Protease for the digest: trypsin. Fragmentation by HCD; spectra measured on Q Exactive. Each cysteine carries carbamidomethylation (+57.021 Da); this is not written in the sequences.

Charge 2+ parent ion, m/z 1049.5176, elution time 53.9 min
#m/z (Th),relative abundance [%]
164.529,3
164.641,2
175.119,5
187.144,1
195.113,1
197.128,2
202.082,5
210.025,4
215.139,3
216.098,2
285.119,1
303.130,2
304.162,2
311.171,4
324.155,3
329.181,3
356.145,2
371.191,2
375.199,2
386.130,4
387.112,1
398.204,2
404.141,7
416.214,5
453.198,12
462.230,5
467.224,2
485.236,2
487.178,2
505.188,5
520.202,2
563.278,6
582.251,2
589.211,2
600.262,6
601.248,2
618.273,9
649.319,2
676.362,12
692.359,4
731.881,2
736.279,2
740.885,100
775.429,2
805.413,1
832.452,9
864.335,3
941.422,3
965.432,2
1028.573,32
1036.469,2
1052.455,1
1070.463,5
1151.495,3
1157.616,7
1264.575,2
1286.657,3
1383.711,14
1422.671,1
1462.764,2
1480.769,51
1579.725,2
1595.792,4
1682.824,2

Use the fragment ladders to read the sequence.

Given a precursor m/z of 1049.5176 and a charge of 2+, the neutral mass equals 2097.021 Da.

y series, reading in from the C-terminus, initial value water plus a proton (19.018):
y1 175.119: +156.101 = R
y2 304.162: +129.043 = E
y3 375.199: +71.037 = A
y4 462.230: +87.031 = S
y5 563.278: +101.048 = T
y6 676.362: +113.084 = L/I
y7 775.429: +99.067 = V
y8 832.452: +57.023 = G
y10 1028.573: +196.121 = a gap that may be P + V (this step gives no order)
y11 1157.616: +129.043 = E
y12 1286.657: +129.041 = E
y13 1383.711: +97.054 = P
y14 1480.769: +97.058 = P
y15 1595.792: +115.023 = D
y16 1682.824: +87.032 = S
From the end of the y ladder to the whole peptide (MH+): 415.20 = an unread stretch

b ladder (N-terminus first), start = proton (1.007):
b2 215.139: +214.132 = a gap that may be L/I + T (this step gives no order)
b3 329.181: +114.042 = N
b4 416.214: +87.033 = S
b6 618.273: +202.059 = a gap that may be A + M, or D + S (this step gives no order)
b? 941.422: +323.149 = a gap that may be H + W (this step gives no order)
b? 1070.463: +129.041 = E
b? 1422.671: +352.208 = an unread stretch

These singly charged ions give only part of the sequence: [214.132 Da]NSSDPPEE[196.121 Da]GVLTSAER. Each L may be isoleucine.

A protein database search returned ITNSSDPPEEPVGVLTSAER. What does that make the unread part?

The gap of 214.132 is IT, calculated 214.132.
The gap of 196.121 is PV, calculated 196.121.
The peptide's calculated mass is 2097.023 Da.

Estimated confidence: almost certain, 99%
Identified fragments:
y14++	740.89
y14+	1480.77
y10+	1028.57
y13+	1383.71
PPEE internal	453.20
y6+	676.36
b6+	618.27
y8+	832.45
NSSD internal	404.14
y11+	1157.62
y5+	563.28
b6-H2O+	600.26
b10+	1070.46
NS internal	202.08
y1+	175.12
b4+	416.21
y4+	462.23
b3-H2O+	311.17
y15+	1595.79
y13++	692.36
b2+	215.14
PPE internal	324.16
b3+	329.18
y12+	1286.66
b9+	941.42
TN internal	216.10
y3+	375.20
PEE internal	356.15
y16+	1682.82
PPEEPV internal	649.32
y2+	304.16
b5-H2O+	485.24
y14-H2O++	731.88
b6-NH3+	601.25
b4-H2O+	398.20
b2-H2O+	197.13
TNS internal	303.13
y7+	775.43
y14-H2O+	1462.76
PP internal	195.11
a2+	187.14
TNS-H2O internal	285.12
b14+	1422.67
b10-H2O+	1052.46